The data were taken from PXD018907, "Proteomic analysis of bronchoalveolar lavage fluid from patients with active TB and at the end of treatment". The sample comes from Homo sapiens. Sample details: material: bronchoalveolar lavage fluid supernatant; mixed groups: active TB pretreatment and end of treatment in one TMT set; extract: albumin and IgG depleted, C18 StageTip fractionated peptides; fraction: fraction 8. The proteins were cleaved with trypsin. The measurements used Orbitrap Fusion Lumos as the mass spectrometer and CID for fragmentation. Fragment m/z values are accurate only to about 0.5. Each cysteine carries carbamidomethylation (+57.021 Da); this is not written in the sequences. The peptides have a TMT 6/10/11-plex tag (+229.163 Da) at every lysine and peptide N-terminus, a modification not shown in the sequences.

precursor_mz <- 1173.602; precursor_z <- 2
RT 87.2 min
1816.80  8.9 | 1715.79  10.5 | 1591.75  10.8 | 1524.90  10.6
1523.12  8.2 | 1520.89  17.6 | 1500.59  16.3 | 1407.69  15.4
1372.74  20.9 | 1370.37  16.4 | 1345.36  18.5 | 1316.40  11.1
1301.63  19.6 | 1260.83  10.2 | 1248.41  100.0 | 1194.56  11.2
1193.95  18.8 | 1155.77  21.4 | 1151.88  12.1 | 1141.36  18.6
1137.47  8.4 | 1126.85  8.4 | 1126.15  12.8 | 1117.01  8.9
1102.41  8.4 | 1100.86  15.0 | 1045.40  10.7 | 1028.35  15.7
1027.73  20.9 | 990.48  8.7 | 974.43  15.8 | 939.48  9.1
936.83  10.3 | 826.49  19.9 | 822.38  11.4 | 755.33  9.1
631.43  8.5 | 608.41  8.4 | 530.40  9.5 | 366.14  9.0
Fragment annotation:
- y(5), 608.41
- y(6) +F, 755.33
- y(7) +A, 826.49
- y(8) +I, 939.48
- y(11) +TNF, 1301.63
- y(12) +A, 1372.74
- y(13) +Q, 1500.59
- y(16) +GSA, 1715.79
- y(17) +T, 1816.80
- b(3) +TAQ, 530.40
- b(4) +T, 631.43
- b(8), 974.43
- b(9) +A, 1045.40
- b(11) +TN, 1260.83
- b(12) +F, 1407.69
- b(13) +I, 1520.89
- b(14) +A, 1591.75
- b(9)-NH3, 1028.35
Likeliest peptide: TAQTGSAQATNFIAFAAQYR - 0.99
Elemental formula: C101[13C]4H161N28[15N]O32
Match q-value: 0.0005
Neutral mass: 2345.189 Da